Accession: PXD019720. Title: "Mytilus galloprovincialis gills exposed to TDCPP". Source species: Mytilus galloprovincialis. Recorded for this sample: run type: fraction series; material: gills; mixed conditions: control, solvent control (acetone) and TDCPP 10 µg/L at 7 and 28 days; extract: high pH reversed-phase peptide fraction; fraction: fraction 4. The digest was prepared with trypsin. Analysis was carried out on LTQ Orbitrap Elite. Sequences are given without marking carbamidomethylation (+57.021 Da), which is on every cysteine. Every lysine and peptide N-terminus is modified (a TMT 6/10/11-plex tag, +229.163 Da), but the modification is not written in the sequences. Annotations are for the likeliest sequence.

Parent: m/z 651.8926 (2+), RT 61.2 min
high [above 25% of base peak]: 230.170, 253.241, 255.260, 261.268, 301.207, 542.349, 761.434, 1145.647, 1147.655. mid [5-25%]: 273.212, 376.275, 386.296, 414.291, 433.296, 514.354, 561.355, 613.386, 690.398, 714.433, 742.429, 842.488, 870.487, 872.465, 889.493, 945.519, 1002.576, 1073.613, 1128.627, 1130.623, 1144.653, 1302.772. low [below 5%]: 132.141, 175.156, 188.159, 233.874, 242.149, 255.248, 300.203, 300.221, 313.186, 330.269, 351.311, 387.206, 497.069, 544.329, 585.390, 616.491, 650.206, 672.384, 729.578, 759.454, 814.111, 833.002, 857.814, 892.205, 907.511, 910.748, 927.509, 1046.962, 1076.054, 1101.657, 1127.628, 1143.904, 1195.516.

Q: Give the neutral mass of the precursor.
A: Using (m/z − 1.00728) × 2, the mass is 1301.771 Da.

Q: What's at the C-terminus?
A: Lysine [K].

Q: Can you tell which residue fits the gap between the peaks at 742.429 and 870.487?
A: Difference 128.058, in line with glutamine (Q) (residue mass 128.059).

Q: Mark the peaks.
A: 376.275 -> y1 +K; 433.296 -> y2 +G; 561.355 -> y3 +Q; 690.398 -> y4 +E; 761.434 -> y5 +A; 889.493 -> y6 +Q; 1002.576 -> y7 +L; 301.207 -> b1 +A; 414.291 -> b2 +L; 542.349 -> b3 +Q; 613.386 -> b4 +A; 742.429 -> b5 +E; 870.487 -> b6 +Q; 927.509 -> b7 +G; 544.329 -> y3-17; 672.384 -> y4-18; 872.465 -> y6-17; 273.212 -> a1; 386.296 -> a2; 514.354 -> a3; 585.390 -> a4; 714.433 -> a5; 842.488 -> a6; 1302.772 -> prec; 313.186 -> internal LQA; 230.170 -> intact tag

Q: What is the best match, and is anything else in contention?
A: ALQAEQGK
Certainty: almost certain, 99%